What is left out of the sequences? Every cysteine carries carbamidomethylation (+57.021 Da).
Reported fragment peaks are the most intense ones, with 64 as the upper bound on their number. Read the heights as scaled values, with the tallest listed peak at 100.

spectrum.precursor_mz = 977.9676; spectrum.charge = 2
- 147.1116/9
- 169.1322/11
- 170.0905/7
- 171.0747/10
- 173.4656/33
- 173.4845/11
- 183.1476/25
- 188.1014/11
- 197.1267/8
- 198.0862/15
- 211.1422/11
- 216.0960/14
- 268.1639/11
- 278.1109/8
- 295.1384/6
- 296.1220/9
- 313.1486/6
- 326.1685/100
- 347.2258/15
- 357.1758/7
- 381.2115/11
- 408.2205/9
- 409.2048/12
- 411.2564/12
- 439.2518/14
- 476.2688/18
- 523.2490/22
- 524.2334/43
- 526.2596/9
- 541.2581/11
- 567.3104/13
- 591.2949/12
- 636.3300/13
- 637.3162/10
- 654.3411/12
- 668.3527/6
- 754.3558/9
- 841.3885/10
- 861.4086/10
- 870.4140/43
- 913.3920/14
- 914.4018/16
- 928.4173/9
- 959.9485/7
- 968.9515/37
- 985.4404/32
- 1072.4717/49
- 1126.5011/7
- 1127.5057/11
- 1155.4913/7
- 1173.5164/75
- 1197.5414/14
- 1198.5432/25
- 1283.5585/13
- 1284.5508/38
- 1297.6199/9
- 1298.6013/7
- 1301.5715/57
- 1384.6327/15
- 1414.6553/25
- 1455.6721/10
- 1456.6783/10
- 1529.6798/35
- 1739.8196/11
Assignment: QSPIDIQTSGSSYDESLK (0.99)
Mods: none
Molecular formula: C82H131N21O34
Error: +2.0 ppm
Share of listed intensity explained: 76%
Bonds covered: 15 of 17
Ions assigned:
y1: 147.1116
internal-PI-28: 183.1476
a2: 188.1014
b2-18: 198.0862
internal-PI: 211.1422
b2: 216.0960
b3-18: 295.1384
b3-17: 296.1220
b3: 313.1486
internal-PID: 326.1685
y3: 347.2258
internal-DIQ: 357.1758
b4-18: 408.2205
b4-17: 409.2048
internal-PIDI: 439.2518
y4: 476.2688
b5-18: 523.2490
b5-17: 524.2334
b5: 541.2581
internal-PIDIQ: 567.3104
y5: 591.2949
b6-18: 636.3300
b6-17: 637.3162
b6: 654.3411
internal-PIDIQT: 668.3527
y6: 754.3558
y7: 841.3885
y16-18^2+: 861.4086
y16^2+: 870.4140
y8: 928.4173
p-18^2+: 968.9515
y9: 985.4404
y10: 1072.4717
y11: 1173.5164
y12-18: 1283.5585
y12-17: 1284.5508
y12: 1301.5715
y13: 1414.6553
y14: 1529.6798
y16: 1739.8196
Looks chimeric with: VSDPVASVANVSNADYSTR, 2+, precursor 976.47. Ions: y4 526.2596, y8 913.3920, y10 1126.5011, y11 1197.5414

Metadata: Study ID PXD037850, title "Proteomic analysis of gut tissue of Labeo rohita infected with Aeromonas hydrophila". organism=Labeo rohita. The sample: material: intestine tissue; treatment: vehicle (PBS injection); time: 48 hours post infection. Protease used: trypsin. Instrument and fragmentation method: Orbitrap Fusion, HCD.